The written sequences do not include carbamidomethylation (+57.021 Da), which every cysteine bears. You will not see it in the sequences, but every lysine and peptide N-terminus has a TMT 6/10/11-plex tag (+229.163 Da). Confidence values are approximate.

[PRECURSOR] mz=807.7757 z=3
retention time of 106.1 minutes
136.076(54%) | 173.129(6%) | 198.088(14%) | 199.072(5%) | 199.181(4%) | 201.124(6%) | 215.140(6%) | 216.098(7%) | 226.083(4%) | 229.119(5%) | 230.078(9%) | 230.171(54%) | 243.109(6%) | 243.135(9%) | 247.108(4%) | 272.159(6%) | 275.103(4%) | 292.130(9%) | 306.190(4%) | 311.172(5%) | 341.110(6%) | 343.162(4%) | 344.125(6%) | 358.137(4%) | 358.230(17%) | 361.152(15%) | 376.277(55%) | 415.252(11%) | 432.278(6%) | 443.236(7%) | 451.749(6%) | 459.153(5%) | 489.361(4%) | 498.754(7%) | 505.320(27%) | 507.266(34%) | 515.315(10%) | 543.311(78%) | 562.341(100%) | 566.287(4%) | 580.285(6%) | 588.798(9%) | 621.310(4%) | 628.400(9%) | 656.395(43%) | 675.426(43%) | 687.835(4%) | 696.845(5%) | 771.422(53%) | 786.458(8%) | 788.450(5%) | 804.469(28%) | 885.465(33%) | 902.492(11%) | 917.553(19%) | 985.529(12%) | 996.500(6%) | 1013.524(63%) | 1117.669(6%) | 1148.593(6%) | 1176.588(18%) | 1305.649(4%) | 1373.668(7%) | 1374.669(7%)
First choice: QGQIDNQYQSLLELGEK
Chance of being right: 99%
Elemental formula: C100[13C]8H175N25[15N]2O35 | Mass error: +4.1 ppm | Explained intensity: 82% | Backbone bonds with an ion: 15 of 16 | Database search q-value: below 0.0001 | Protein match: Isoform 2 of Spectrin alpha chain, non-erythrocytic 1 (Sptan1, P16546-2) | Neutral mass: 2420.305 Da | Order not shown by the fragments: S10-L11
Ions assigned: 376.277: y1 +K, 505.320: y2 +E, 562.341: y3 +G, 675.426: y4 +L, 804.469: y5 +E, 917.553: y6 +L, 1117.669: y8 +SL, 358.230: b1 +Q, 415.252: b2 +G, 543.311: b3 +Q, 656.395: b4 +I, 771.422: b5 +D, 885.465: b6 +N, 1013.524: b7 +Q, 1176.588: b8 +Y, 786.458: y5-H2O, 996.500: b7-NH3, 1373.668: b10-H2O, 515.315: a3, 628.400: a4, 985.529: a7, 1148.593: a8, 173.129: int. SL-CO, 198.088: int. QS-H2O, 201.124: int. SL, 215.140: int. LE-CO, 216.098: int. QS, 229.119: int. ID, 230.078: int. DN, 243.109: int. NQ, 243.135: int. LE, 292.130: int. QY, 343.162: int. IDN, 358.137: int. DNQ, 136.076: immonium Y, 230.171: intact tag, 1374.669: b10-H2O iso1

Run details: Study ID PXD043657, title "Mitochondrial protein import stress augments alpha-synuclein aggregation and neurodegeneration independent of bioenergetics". The sample was sourced from Mus musculus. Recorded for this sample: material: spinal cord, Triton X-100 insoluble fraction; extract: 0.5% Triton X-100 insoluble fraction. enzyme=trypsin. The data come from Orbitrap Fusion Lumos.